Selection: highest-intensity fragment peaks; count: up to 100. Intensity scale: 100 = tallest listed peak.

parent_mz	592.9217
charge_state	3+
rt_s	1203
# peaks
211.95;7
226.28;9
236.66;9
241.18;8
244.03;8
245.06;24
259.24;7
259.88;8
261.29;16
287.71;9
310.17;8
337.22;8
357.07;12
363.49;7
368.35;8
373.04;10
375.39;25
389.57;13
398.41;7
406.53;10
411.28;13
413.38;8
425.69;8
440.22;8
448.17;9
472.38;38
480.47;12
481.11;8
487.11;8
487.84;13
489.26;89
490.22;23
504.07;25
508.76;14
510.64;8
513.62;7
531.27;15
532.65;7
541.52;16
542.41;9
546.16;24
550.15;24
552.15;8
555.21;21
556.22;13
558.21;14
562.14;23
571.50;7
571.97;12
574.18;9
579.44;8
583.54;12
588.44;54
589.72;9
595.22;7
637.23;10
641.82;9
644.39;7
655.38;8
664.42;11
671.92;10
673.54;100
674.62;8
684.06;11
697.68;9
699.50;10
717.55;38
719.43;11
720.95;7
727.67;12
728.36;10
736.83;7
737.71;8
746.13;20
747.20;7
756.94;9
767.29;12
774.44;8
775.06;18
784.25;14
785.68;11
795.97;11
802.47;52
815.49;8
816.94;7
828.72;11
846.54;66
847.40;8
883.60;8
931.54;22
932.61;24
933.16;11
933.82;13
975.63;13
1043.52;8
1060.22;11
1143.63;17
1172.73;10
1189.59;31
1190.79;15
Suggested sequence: KEGNEDEEEEVNGGNK 0.99
Modified residues: none | Elemental formula: C69H109N21O34 | Calculated mass: 1775.7446 Da | Precursor mass error: -0.7 ppm | Precursor neutral mass: 1775.743 Da | Residues whose order the peaks leave open: K1-D6, N15-K16
Annotated peaks:
ion	m/z
y2	261.29
y4	375.39
y5	489.26
y6	588.44
y7	717.55
y8	846.54
y9	975.63
b6	673.54
b7	802.47
b8	931.54
b10	1189.59
b10++	595.22
y5-NH3	472.38
y6-NH3	571.50
y7-H2O	699.50
b2-NH3	241.18
b6-H2O	655.38
a7	774.44
y5 M+1	490.22
b6 M+1	674.62
y8 M+1	847.40
b10 M+1	1190.79

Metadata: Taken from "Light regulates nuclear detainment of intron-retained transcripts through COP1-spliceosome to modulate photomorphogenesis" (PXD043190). Sample species: Arabidopsis thaliana. Conditions of this sample: genotype: DCS4 overexpression (Flag tag); treatment: immunoprecipitation bait DCS4 (Flag tag). Digestion: trypsin. Measured on Orbitrap Fusion (HCD). Fragments were measured at unit resolution, so match them within 0.5 m/z.